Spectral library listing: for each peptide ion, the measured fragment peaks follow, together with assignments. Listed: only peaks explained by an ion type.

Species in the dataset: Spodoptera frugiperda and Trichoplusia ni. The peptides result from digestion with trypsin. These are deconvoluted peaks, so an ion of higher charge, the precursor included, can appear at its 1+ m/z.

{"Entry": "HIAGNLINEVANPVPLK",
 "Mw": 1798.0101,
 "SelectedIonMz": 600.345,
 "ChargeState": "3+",
 "mzs": [129.102,130.086,147.113,171.113,211.144,223.156,227.177,357.251,493.253,553.373,606.332,738.452,818.449,833.460,837.526,1080.609],
 "intensities": [7,10,17,14,12,13,13,59,64,13,100,43,22,15,12,57],
 "assignment": ["y1-H2O","y1-NH3","y1","int. VA","int. PL","a2","int. LI","y3","b5","y5","b6","y7","b16-NH3++","b8","y8","y10"]}
Conf.: high, 99%

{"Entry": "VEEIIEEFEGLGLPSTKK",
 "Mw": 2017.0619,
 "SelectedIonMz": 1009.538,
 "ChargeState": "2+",
 "mzs": [129.102,201.122,215.138,229.118,230.149,243.134,259.093,275.209,356.219,358.161,372.176,376.256,414.235,443.250,471.246,542.327,560.341,673.426,730.446,900.551,1029.588,1176.667,1287.697,1305.710,1416.738,1417.752,1434.751,1547.833],
 "intensities": [5,17,8,50,5,14,10,4,4,96,19,3,21,15,43,3,100,8,25,42,27,49,3,42,8,9,77,62],
 "assignment": ["y1-H2O","a2","int. EI-CO","b2","int. TK","int. EI","int. EE","y2","int. EII","b3","int. EEI","y3","int. PSTK","a4","b4","y5-H2O","y5","y6","y7","y9","y10","y11","y12-H2O","y12","y13-H2O","y13-H2O M+1","y13","y14"]}
Conf.: high, 99%

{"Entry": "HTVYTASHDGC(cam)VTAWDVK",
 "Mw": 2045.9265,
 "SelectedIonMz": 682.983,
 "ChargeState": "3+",
 "mzs": [129.102,130.086,147.113,159.091,239.114,246.181,361.210,501.249,547.288,618.336,719.376,741.827,742.342,892.369,1035.494,1150.523,1211.489,1229.498,1411.616,1808.840],
 "intensities": [43,38,80,27,89,100,13,16,14,80,31,27,60,25,51,74,39,28,51,41],
 "assignment": ["y1-H2O","y1-NH3","y1","imm W","b2","y2","y3","b4","y4","y5","y6","b14-H2O++","b7-H2O","b16-H2O++","y9","y10","b11-H2O","b11","b13-H2O","y16"]}
Conf.: high, 99%